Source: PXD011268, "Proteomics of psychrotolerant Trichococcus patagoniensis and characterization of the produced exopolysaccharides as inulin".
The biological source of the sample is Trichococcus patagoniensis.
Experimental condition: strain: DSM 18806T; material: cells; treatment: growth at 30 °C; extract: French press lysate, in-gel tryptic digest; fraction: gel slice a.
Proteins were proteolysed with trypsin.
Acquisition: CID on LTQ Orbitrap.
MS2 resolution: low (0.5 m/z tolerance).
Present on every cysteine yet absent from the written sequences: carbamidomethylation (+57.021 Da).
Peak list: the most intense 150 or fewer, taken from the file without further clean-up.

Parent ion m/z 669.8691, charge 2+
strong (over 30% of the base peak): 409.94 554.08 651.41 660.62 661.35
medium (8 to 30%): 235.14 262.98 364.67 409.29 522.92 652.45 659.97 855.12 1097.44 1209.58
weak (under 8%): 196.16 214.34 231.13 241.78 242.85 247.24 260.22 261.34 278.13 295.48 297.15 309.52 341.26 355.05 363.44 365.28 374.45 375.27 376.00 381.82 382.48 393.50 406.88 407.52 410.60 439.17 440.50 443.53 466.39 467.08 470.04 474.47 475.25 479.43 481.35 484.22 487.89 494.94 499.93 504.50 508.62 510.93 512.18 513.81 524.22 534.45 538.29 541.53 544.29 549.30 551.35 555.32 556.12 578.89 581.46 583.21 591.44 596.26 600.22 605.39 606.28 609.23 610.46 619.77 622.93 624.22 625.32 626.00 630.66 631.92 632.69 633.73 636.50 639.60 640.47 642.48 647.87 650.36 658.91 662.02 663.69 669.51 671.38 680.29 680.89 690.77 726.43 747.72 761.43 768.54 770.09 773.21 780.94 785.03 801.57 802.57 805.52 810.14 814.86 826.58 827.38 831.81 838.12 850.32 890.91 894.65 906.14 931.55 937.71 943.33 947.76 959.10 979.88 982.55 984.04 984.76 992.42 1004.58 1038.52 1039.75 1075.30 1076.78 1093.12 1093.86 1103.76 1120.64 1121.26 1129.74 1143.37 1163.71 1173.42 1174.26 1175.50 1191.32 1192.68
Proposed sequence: QIIEELTHEVK (confidence 98%)
Modified residues: none | Chemical formula: C59H99N15O20 | Monoisotopic mass: 1337.7191 Da | Mass error: +3.4 ppm | Protein: Polyribonucleotide nucleotidyltransferase (pnp, A0A2T5IRH4) | Protein's organism: Trichococcus patagoniensis | Neutral mass: 1337.724 Da | Stretches of unproven order: Q1-I2, I3-E4, E5-E9, V10-K11
Peak identities:
241.78: b2+
467.08: b4-NH3+
494.94: y4-NH3+
660.62: p-H2O++
810.14: b7-NH3+
855.12: y7+
1075.30: b9-H2O+
1093.12: b9+
1097.44: y9+
1174.26: b10-H2O+